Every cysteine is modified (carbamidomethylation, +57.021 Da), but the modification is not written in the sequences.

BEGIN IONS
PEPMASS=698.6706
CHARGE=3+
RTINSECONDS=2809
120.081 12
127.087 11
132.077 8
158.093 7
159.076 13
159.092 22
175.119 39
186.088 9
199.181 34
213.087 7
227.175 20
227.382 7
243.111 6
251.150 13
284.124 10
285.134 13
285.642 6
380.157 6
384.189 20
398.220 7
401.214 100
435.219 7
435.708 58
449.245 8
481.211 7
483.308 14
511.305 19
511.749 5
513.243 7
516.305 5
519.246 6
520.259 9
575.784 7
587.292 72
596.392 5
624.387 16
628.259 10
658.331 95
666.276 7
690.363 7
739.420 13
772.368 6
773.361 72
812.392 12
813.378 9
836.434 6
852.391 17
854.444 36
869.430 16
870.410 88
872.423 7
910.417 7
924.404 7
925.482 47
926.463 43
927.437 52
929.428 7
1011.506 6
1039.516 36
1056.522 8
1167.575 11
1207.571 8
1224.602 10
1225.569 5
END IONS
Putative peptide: LLFHLDDANQGPN[+0.9840]AWPER
Match confidence: 98%
Next best: none in contention
Mods: deamidation on N13
Error: -3.2 ppm
Bond coverage: 14 of 17
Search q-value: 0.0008
Source protein: Phosphoenolpyruvate-dependent phosphotransferase system (ptsP, P37177)
Organism: Escherichia coli
Precursor neutral mass: 2092.990 Da
Order not fixed by the main ion series: F3-H4, P16-E17
Peak labels: 175.119 y1, 401.214 y3, 587.292 y4, 658.331 y5, 773.361 y6, 870.410 y7, 435.708 y7^2+, 927.437 y8, 227.175 b2, 511.305 b4, 624.387 b5, 739.420 b6, 854.444 b7, 925.482 b8, 1039.516 b9, 520.259 b9^2+, 1167.575 b10, 1224.602 b11, 158.093 y1-17, 384.189 y3-17, 285.642 y4-17^2+, 852.391 y7-18, 910.417 y8-17, 519.246 y9-18^2+, 836.434 b7-18, 511.749 b9-17^2+, 575.784 b10-17^2+, 1207.571 b11-17, 199.181 a2, 483.308 a4, 596.392 a5, 186.088 int(AN), 213.087 int(PN[+0.9840]), 243.111 int(NQ), 251.150 int(HL), 284.124 int(PN[+0.9840]A), 285.134 int(FH), 398.220 int(LFH), 513.243 int(FHLD), 120.081 imm. F, 159.092 imm. W

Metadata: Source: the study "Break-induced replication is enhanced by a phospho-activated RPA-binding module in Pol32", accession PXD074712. Organisms in this study: Escherichia coli and Saccharomyces cerevisiae. The protease here was trypsin. Tandem mass spectra were obtained on Orbitrap Exploris 480 by means of HCD fragmentation.